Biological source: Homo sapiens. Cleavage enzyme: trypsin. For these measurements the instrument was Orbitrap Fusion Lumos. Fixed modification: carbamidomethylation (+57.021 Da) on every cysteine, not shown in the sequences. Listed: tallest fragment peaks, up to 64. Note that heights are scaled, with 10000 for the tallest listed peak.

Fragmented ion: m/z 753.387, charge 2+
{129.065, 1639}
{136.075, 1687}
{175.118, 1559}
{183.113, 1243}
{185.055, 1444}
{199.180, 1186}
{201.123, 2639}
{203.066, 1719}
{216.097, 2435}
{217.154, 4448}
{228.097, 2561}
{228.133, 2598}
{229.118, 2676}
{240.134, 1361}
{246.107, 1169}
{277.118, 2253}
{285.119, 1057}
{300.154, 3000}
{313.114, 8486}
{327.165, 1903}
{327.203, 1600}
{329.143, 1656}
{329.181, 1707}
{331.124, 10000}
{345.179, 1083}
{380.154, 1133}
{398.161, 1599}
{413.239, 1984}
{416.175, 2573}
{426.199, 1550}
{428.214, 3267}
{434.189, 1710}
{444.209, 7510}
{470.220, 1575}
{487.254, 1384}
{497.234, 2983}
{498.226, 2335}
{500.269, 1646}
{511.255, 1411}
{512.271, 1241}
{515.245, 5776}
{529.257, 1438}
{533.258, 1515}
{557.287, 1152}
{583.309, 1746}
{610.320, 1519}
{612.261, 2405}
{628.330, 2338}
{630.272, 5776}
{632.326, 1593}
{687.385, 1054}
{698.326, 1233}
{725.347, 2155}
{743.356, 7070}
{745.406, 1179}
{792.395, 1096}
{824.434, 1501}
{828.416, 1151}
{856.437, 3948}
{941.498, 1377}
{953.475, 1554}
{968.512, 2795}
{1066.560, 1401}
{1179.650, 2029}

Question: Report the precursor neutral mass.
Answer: M = (m/z − 1.00728) × 2 = 1504.759 Da.

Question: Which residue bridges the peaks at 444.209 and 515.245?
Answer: Taking the difference yields 71.036, in agreement with alanine (A), residue mass 71.037.

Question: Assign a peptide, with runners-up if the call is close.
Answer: DSQIADILSTSGTVV, secure

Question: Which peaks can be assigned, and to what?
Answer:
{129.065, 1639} ?
{136.075, 1687} ?
{175.118, 1559} ?
{183.113, 1243} internal LS-H2O
{185.055, 1444} b2-H2O+
{199.180, 1186} ?
{201.123, 2639} internal LS
{203.066, 1719} b2+
{216.097, 2435} internal SQ
{217.154, 4448} y2+
{228.097, 2561} internal TSG-H2O
{228.133, 2598} ?
{229.118, 2676} internal DI
{240.134, 1361} ?
{246.107, 1169} internal TSG
{277.118, 2253} ?
{285.119, 1057} ?
{300.154, 3000} internal IAD
{313.114, 8486} b3-H2O+
{327.165, 1903} ?
{327.203, 1600} ?
{329.143, 1656} ?
{329.181, 1707} internal SQI
{331.124, 10000} b3+
{345.179, 1083} internal SGTV
{380.154, 1133} ?
{398.161, 1599} ?
{413.239, 1984} internal IADI
{416.175, 2573} ?
{426.199, 1550} b4-H2O+
{428.214, 3267} internal QIAD
{434.189, 1710} ?
{444.209, 7510} b4+
{470.220, 1575} ?
{487.254, 1384} ?
{497.234, 2983} b5-H2O+
{498.226, 2335} ?
{500.269, 1646} ?
{511.255, 1411} ?
{512.271, 1241} ?
{515.245, 5776} b5+
{529.257, 1438} ?
{533.258, 1515} ?
{557.287, 1152} ?
{583.309, 1746} ?
{610.320, 1519} ?
{612.261, 2405} b6-H2O+
{628.330, 2338} ?
{630.272, 5776} b6+
{632.326, 1593} y7-H2O+
{687.385, 1054} ?
{698.326, 1233} ?
{725.347, 2155} b7-H2O+
{743.356, 7070} b7+
{745.406, 1179} y8-H2O+
{792.395, 1096} ?
{824.434, 1501} ?
{828.416, 1151} ?
{856.437, 3948} b8+
{941.498, 1377} ?
{953.475, 1554} ?
{968.512, 2795} ?
{1066.560, 1401} ?
{1179.650, 2029} ?